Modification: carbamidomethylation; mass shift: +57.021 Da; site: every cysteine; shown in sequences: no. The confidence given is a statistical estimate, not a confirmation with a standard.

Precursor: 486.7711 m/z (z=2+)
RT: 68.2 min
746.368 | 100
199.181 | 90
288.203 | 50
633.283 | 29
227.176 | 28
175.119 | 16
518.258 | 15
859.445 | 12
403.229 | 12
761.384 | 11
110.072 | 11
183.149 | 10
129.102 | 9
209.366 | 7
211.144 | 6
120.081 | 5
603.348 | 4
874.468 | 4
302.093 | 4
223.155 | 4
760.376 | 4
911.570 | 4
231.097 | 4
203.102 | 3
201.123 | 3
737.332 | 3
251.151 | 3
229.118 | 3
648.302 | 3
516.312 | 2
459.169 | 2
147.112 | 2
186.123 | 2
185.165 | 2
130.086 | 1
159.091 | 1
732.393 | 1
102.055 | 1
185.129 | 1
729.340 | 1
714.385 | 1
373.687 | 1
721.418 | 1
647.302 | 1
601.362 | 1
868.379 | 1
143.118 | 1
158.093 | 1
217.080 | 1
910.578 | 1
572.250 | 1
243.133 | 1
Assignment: ILLDDDIR - likely, 80% / LIIDDDLR - unlikely, 20%
Peak annotations under the best match: 175.12 y1 +R, 288.20 y2 +I, 403.23 y3 +D, 518.26 y4 +D, 633.28 y5 +D, 746.37 y6 +L, 373.69 y6^2+, 859.45 y7 +L, 227.18 b2 +IL, 158.09 y1-NH3, 729.34 y6-NH3, 199.18 a2, 201.12 int. LD-CO, 229.12 int. LD, 459.17 int. LDDD

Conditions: Organism of origin: Arabidopsis thaliana. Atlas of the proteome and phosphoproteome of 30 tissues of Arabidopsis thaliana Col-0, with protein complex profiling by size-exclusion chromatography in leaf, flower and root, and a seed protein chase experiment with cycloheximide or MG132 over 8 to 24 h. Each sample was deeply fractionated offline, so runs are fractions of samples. Sample details: strain: Columbia-0; genotype: wild type. Proteins were cut into peptides with trypsin. Tandem mass spectra were obtained on Q Exactive HF by means of HCD fragmentation.